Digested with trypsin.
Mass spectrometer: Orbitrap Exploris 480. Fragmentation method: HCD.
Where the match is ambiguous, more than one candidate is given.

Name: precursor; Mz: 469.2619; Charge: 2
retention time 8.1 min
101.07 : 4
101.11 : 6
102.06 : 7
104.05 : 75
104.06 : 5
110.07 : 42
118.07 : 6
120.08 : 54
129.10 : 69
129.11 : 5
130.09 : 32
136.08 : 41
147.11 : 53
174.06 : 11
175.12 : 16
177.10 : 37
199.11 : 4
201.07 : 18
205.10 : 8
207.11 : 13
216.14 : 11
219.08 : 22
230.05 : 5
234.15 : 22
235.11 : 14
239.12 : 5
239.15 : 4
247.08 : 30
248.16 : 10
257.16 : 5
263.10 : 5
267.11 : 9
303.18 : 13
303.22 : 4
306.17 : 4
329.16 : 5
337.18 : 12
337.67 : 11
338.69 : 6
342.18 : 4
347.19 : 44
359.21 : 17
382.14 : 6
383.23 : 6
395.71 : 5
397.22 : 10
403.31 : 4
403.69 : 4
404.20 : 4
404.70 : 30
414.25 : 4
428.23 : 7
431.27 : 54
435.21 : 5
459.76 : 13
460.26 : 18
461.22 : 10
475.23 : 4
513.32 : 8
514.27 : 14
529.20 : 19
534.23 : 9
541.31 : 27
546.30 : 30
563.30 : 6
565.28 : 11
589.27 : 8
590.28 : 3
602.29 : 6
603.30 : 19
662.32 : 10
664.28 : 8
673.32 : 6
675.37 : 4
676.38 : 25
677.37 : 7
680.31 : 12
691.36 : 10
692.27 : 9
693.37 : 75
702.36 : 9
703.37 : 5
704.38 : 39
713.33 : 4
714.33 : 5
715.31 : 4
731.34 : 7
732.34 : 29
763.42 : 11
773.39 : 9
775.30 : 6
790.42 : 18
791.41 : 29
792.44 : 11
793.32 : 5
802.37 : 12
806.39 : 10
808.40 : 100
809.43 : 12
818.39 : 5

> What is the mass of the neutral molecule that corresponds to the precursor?
The expression (m/z − 1.00728) × 2 evaluates to 936.509 Da.

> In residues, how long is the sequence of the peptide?
A total of 8 residues.

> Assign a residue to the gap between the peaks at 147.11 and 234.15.
The two peaks differ by 87.04; this matches serine (S), residue mass 87.03.

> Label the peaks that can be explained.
{"147.11": "y(1) +K", "234.15": "y(2) +S", "397.22": "y(3) +Y", "383.23": "y(6)²⁺ +RVI", "329.16": "b(3) +GDR", "428.23": "b(4) +V", "541.31": "b(5) +I", "704.38": "b(6) +Y", "791.41": "b(7) +S", "129.10": "y(1)-H2O", "130.09": "y(1)-NH3", "216.14": "y(2)-H2O", "773.39": "b(7)-H2O", "513.32": "a(5)", "676.38": "a(6)", "763.42": "a(7)", "460.26": "precursor-H2O²⁺", "101.11": "immonium K", "129.11": "immonium R", "136.08": "immonium Y"}

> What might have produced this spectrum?
GDRVIYSK (99%)